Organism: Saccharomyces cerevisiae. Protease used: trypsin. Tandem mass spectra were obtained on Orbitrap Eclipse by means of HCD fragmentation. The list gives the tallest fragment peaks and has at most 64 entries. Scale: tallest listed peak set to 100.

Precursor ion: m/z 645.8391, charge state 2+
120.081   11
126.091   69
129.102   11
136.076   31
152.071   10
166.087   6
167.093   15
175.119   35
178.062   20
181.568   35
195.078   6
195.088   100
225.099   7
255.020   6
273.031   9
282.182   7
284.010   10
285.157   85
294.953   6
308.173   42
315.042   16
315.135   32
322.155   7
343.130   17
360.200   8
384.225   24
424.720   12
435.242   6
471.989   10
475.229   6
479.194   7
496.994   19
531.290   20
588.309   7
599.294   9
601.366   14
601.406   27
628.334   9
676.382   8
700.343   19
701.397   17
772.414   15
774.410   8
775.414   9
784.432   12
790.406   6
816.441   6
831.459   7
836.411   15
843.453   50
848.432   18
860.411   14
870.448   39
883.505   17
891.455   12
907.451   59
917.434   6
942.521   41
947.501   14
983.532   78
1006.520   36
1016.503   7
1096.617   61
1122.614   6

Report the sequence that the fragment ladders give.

The neutral mass of the precursor (m/z 645.8391, 2+) is 1289.664 Da.

The y ladder begins at 19.018 (water plus a proton) and is read from the C-terminus:
y1 175.119: +156.101 = R
y2 322.155: +147.036 = M(+15.99)
y3 435.242: +113.087 = L/I
y5 676.382: +241.140 = maybe L/I + Q; order not shown
y6 836.411: +160.029 = C(+57.02)
y7 907.451: +71.040 = A
y8 1006.520: +99.069 = V
Interval from the last y ion to the full peptide (MH+): 284.15 = maybe Q + R; order not shown

b series, read from the N-terminus, beginning at a proton (1.007):
b2 285.157: +284.150 = maybe Q + R; order not shown
b3 384.225: +99.068 = V

Together the steps give <gap 284.150>VAC(cam)<gap 241.140>LM(ox)R, with each open stretch written as its mass. I and L are not distinguished.

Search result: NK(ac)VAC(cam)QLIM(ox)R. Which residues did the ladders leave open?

NK(ac) weighs 284.148, for the gap of 284.150.
QL weighs 241.143, for the gap of 241.140.
Peptide mass: 1289.658 Da (calculated).

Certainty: 99%
Fragment matches: K(ac)-NH3 immonium 126.09, y1 175.12, b2 285.16, y2 322.16, b3 384.23, y3 435.24, y5 676.38, y6-CH4SO 772.41, y6 836.41, y7-CH4SO 843.45, y7 907.45, y8-CH4SO 942.52, y8 1006.52